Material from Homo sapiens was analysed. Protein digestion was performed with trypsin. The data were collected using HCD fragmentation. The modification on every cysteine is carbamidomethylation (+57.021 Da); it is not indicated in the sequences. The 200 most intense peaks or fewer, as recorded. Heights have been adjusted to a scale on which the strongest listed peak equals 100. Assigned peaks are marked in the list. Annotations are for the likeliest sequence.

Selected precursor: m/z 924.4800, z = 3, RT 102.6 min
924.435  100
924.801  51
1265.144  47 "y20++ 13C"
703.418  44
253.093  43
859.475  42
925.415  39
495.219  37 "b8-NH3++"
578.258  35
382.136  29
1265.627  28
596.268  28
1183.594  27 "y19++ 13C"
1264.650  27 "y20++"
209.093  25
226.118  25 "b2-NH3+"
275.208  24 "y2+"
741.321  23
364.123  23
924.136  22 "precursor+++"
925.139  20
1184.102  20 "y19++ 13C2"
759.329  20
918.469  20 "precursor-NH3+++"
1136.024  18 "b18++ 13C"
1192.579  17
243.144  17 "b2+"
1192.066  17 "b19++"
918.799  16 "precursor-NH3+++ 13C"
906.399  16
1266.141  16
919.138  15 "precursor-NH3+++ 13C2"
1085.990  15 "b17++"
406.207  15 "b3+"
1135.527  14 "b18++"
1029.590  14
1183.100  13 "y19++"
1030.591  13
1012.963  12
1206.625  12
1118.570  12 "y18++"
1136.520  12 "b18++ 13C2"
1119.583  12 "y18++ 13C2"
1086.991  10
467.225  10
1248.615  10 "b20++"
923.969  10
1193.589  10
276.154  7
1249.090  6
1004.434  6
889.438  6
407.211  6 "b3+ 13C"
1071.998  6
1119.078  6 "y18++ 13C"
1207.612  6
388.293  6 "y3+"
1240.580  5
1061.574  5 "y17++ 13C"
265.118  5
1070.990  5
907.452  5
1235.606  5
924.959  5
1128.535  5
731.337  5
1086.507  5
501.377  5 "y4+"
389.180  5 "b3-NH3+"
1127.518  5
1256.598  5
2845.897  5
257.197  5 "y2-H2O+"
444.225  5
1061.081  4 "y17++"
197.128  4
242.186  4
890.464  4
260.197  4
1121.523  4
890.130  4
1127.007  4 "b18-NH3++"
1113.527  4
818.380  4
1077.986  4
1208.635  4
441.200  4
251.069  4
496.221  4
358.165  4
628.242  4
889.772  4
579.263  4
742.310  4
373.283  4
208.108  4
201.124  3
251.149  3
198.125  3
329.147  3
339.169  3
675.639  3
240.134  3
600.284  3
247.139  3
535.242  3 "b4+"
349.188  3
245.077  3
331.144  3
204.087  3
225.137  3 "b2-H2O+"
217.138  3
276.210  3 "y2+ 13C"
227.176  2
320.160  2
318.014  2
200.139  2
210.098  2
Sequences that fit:
1) NKYEDEINKRTEMENEFVLIKK isolated at M+1 | highly likely
Modifications: none
Theoretical neutral mass: 2769.4007 Da
Explained intensity: 35%
Species: Homo sapiens
Precursor neutral mass: 2770.418 Da (M+1 peak)
Order not shown by the fragments: N1-K2, E6-F17